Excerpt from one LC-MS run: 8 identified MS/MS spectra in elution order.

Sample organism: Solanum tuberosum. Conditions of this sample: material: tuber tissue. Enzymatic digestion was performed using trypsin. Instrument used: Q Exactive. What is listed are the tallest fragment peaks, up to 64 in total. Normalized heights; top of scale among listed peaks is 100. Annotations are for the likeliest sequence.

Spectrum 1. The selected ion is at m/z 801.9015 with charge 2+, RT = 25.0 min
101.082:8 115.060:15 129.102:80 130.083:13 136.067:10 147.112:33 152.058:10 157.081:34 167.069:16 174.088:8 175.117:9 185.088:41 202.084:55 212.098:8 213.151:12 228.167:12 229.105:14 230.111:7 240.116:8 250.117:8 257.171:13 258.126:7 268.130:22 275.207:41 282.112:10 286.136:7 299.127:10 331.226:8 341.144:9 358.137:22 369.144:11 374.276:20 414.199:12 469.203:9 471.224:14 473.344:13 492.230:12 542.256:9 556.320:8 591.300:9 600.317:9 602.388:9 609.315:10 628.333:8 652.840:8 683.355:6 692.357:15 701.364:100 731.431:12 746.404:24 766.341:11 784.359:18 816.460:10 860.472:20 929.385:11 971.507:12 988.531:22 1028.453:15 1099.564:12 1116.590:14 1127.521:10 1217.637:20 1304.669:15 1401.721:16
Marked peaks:
ion	m/z
y1	147.11
y2	275.21
y3	374.28
y4	473.34
y5	602.39
y6	731.43
y7	860.47
y8	988.53
y9	1116.59
y10	1217.64
y11	1304.67
y11(2+)	652.84
y12	1401.72
y12(2+)	701.36
b2	202.08
y1-H2O	129.10
y8-NH3	971.51
y9-NH3	1099.56
y10-H2O(2+)	600.32
y12-H2O(2+)	692.36
b4-NH3	369.14
b5-H2O	469.20
a2	174.09
int TQ	230.11
int PSTQ	414.20
int PSTQQ	542.26
Ranked matches:
- SNPSTQQEEEVVKK, 99%
Calculated monoisotopic mass: 1601.7897 Da
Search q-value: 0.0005
Precursor neutral mass: 1601.788 Da
Residues the ladder does not order: S1-N2

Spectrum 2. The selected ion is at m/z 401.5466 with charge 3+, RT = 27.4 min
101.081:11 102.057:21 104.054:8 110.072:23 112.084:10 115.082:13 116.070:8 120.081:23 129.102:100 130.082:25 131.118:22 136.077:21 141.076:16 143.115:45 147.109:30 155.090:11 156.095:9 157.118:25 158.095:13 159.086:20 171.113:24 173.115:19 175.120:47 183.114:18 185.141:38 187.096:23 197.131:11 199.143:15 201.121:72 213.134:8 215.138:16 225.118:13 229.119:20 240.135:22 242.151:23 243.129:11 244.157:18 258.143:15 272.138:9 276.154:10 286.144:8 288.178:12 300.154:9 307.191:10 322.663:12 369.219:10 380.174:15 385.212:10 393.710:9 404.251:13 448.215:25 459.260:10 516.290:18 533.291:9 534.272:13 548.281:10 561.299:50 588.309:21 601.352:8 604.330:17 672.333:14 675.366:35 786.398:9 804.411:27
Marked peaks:
ion	m/z
y2	276.15
y3	404.25
y4	533.29
y5	604.33
y6	675.37
y7	804.41
b2	171.11
b3	286.14
y1-H2O	129.10
y7-H2O	786.40
a3	258.14
Ranked matches:
- VADLEAAEKEK, 90%
Calculated monoisotopic mass: 1201.6190 Da
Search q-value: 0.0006
Precursor neutral mass: 1201.618 Da
Residues the ladder does not order: V1-A2, E10-K11

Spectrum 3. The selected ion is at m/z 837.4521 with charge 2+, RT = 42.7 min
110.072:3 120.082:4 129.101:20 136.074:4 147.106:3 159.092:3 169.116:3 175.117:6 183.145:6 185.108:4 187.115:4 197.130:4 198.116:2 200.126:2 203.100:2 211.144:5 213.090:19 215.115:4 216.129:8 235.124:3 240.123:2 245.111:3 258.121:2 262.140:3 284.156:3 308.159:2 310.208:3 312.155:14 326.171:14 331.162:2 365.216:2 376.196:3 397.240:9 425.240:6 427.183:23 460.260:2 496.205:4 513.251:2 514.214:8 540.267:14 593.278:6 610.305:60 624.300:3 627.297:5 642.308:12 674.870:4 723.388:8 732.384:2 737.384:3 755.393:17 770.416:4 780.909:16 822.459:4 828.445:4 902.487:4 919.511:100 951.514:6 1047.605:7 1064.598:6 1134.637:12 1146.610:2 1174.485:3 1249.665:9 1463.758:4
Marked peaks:
ion	m/z
y1	175.12
y3	376.20
y4	513.25
y5	610.31
y6	723.39
y7	822.46
y8	919.51
y8(2+)	460.26
y9	1047.61
y10	1134.64
y11	1249.67
y12(2+)	674.87
y13	1463.76
y13(2+)	732.38
y14(2+)	780.91
b2	211.14
b3	326.17
b4	425.24
b5	540.27
b6	627.30
b7	755.39
b9	951.51
b10	1064.60
y5-NH3	593.28
y8-NH3	902.49
b3-H2O	308.16
b7-H2O	737.38
precursor-H2O(2+)	828.45
int PV	197.13
int PDV	312.16
int DSK	331.16
int PDVD	427.18
int PDVDS	514.21
int PDVDSK	642.31
imm. H	110.07
Ranked matches:
- IPDVDSKPVIPHNSR, 99%
Calculated monoisotopic mass: 1672.8897 Da
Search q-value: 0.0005
Precursor neutral mass: 1672.890 Da
Residues the ladder does not order: N13-S14

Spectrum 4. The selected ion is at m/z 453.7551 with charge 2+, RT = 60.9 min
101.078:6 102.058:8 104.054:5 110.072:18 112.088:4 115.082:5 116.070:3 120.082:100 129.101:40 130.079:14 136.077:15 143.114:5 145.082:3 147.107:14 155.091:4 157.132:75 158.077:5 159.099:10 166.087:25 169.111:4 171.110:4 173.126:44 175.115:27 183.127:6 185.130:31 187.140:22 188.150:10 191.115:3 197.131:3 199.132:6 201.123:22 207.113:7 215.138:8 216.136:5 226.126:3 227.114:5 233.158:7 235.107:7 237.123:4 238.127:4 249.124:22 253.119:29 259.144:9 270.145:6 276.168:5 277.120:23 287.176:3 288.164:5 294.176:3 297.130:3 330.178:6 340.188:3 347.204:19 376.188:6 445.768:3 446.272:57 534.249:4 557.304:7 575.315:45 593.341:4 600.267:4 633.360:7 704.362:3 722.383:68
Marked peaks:
ion	m/z
y2	276.17
y3	347.20
y4	446.27
y5	575.32
y5(2+)	288.16
y6	722.38
b2	185.13
y3-NH3	330.18
y5-H2O	557.30
a2	157.13
int FE-CO	249.12
int FE	277.12
int FEV	376.19
imm. R-NH3	112.09
imm. F	120.08
Ranked matches:
- ALFEVATR, 99%
Calculated monoisotopic mass: 905.4971 Da
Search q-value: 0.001
Precursor neutral mass: 905.496 Da
Residues the ladder does not order: A1-L2, T7-R8

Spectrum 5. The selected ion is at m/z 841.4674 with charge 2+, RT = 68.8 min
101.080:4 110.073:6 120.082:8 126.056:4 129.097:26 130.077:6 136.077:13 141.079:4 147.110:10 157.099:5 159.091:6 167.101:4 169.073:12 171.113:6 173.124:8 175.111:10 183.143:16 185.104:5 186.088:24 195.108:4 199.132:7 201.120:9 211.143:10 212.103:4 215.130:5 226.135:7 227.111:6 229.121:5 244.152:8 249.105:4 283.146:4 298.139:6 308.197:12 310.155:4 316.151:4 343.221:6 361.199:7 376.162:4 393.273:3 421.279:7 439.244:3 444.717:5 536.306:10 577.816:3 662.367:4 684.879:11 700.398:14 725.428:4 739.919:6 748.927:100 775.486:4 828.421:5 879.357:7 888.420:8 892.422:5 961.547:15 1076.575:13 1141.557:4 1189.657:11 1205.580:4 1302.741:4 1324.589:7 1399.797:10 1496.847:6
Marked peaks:
ion	m/z
y1	147.11
y6	775.49
y8	961.55
y9	1076.58
y10	1189.66
y11	1302.74
y12	1399.80
y12(2+)	700.40
y13	1496.85
y13(2+)	748.93
b2	186.09
y13-H2O(2+)	739.92
int PI	211.14
int PPI	308.20
int PPII	421.28
int PPIID	536.31
imm. Y	136.08
Ranked matches:
- GQPPIIDGELYRPVK, 99%
Calculated monoisotopic mass: 1680.9199 Da
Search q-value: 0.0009
Precursor neutral mass: 1680.920 Da
Residues the ladder does not order: G1-Q2, G8-E9, L10-V14

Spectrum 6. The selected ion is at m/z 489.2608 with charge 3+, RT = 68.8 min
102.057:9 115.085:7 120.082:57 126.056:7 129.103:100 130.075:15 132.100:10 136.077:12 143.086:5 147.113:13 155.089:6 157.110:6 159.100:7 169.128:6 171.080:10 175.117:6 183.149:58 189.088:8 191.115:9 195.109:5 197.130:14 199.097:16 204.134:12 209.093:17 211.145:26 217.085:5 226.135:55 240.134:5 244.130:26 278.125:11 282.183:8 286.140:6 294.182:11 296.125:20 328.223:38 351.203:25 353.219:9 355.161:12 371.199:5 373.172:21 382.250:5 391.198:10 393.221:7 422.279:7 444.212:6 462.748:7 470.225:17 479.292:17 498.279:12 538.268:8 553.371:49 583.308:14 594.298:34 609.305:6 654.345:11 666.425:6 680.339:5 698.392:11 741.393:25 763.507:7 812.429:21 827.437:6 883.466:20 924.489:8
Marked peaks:
ion	m/z
y1	147.11
y2	204.13
y3	351.20
y4	479.29
y6	741.39
y6(2+)	371.20
y7	812.43
y8	883.47
b2	244.13
b3	373.17
b4	470.23
b5	583.31
b6	654.35
y1-H2O	129.10
b3-H2O	355.16
int PLA	282.18
int PLAA	353.22
int FDK	391.20
int FDKF	538.27
imm. F	120.08
Ranked matches:
- DKEPLAAFDKFGK, 99%
Calculated monoisotopic mass: 1464.7613 Da
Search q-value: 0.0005
Precursor neutral mass: 1464.761 Da
Residues the ladder does not order: D1-K2, F8-D9

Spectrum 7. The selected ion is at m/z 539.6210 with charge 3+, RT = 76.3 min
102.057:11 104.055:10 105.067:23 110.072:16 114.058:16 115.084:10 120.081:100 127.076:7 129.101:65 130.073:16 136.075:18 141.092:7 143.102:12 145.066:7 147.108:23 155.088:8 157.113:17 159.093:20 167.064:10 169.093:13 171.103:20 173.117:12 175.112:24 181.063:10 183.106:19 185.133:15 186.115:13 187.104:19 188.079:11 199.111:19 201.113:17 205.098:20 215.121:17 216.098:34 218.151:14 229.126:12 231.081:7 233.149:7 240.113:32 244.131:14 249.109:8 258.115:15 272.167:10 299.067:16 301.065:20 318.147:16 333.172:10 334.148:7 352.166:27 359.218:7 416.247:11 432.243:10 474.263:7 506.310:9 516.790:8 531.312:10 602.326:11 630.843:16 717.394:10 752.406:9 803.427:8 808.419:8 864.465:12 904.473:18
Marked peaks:
ion	m/z
y6	803.43
y7	904.47
y8(2+)	516.79
y10(2+)	630.84
y13(2+)	752.41
y1-H2O	129.10
Ranked matches:
- [+42.0106]-ASGVVEKTEEELRK, 90%
Calculated monoisotopic mass: 1615.8417 Da
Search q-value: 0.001
Precursor neutral mass: 1615.841 Da
Residues the ladder does not order: S2-V4, V5-E6, E9-K14

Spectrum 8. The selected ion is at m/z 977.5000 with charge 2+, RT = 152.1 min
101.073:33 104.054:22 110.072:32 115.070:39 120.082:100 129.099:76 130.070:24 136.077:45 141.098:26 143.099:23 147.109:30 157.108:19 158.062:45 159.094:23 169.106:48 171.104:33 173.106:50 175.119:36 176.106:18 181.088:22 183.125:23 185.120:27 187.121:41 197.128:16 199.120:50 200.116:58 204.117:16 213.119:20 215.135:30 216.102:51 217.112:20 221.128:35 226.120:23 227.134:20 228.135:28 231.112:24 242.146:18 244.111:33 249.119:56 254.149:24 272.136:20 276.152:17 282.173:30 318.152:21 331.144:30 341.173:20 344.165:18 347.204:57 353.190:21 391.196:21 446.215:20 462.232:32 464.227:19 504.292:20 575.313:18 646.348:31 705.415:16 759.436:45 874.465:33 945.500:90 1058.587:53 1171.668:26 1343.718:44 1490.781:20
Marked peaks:
ion	m/z
y1	175.12
y3	347.20
y4	462.23
y5	575.31
y6	646.35
y7	759.44
y8	874.47
y9	945.50
y10	1058.59
y11	1171.67
y13	1343.72
y14	1490.78
y1-H2O	157.11
b2-H2O	231.11
a2	221.13
imm. F	120.08
Ranked matches:
- FTSQFGDLIADLAIDATR, 99%
Calculated monoisotopic mass: 1952.9844 Da
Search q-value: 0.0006
Precursor neutral mass: 1952.985 Da
Residues the ladder does not order: F1-Q4, G6-D7, A16-T17